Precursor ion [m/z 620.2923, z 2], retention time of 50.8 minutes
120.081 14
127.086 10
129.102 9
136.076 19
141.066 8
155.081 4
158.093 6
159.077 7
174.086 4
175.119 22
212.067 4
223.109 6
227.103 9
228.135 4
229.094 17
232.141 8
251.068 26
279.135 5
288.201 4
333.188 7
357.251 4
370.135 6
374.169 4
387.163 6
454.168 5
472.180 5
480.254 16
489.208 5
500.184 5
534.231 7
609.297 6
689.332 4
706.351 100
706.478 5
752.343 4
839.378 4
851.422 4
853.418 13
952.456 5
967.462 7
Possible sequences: {"GTNNFPEFTGR": "99%"}
Bonds covered: 9 of 10; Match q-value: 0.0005; Taxon: Echinicola pacifica
What each peak is:
* 175.12 = y1 +R
* 232.14 = y2 +G
* 333.19 = y3 +T
* 480.25 = y4 +F
* 609.30 = y5 +E
* 706.35 = y6 +P
* 853.42 = y7 +F
* 967.46 = y8 +N
* 159.08 = b2 +GT
* 387.16 = b4 +NN
* 534.23 = b5 +F
* 158.09 = y1-NH3
* 141.07 = b2-H2O
* 370.14 = b4-NH3
* 227.10 = PE internal
* 229.09 = NN internal
* 374.17 = FPE internal
* 120.08 = F immonium

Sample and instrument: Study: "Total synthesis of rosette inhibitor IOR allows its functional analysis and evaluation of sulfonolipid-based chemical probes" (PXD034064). Photoaffinity probe (7.5 µM) labelling with UV crosslinking, then click chemistry to biotin-TAMRA. Streptavidin enrichment with on-bead trypsin/Lys-C digestion, or in-gel digestion. Nano-LC on a 50 cm C18 column, DDA on Q Exactive Plus/HF. The digestion used trypsin.